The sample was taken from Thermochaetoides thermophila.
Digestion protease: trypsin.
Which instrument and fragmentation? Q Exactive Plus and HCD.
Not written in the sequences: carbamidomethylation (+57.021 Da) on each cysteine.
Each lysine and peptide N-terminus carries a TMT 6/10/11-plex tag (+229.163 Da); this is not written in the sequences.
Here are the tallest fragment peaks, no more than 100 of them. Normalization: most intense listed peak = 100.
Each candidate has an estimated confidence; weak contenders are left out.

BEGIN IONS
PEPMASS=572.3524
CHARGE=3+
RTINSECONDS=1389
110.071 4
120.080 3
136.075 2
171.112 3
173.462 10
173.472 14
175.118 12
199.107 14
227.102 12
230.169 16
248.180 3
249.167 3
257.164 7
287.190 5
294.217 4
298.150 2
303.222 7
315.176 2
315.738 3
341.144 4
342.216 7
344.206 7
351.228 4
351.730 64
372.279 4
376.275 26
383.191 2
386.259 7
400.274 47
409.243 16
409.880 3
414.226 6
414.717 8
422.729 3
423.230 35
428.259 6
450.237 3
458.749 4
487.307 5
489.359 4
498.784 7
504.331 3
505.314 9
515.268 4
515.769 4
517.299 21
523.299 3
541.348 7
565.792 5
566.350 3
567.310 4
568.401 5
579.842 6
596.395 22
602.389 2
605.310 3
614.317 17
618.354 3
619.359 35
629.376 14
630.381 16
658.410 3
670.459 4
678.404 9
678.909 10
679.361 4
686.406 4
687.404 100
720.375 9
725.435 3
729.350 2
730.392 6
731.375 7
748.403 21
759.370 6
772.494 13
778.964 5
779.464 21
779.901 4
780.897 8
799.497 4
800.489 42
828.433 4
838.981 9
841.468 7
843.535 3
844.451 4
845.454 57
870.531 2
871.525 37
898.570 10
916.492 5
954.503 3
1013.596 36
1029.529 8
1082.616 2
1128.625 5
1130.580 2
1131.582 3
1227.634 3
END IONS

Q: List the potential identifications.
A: KN[Deamidated]DVELVVLAR [99%]

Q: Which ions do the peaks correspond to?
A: y1 175.118, whole tag 230.169, b1(2+) 294.217, y3-NH3 342.216, b2(2+) 351.730, b3(2+) 409.243, y9-NH3(2+) 498.784, b5(2+) 523.299, parent-H2O(3+) 566.350, b6(2+) 579.842, b7(2+) 629.376, y6 670.459, b8(2+) 678.909, y7 799.497, y8 898.570, y9 1013.596, y10 1128.625

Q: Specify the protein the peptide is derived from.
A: Formyltetrahydrofolate deformylase-like protein (CTHT_0010500, G0S0M1, Chaetomium thermophilum), residues 162 to 172.

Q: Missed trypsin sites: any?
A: 1 left uncut: after K1.

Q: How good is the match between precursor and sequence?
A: Against the calculated m/z of 572.3538, the error is -2.4 ppm.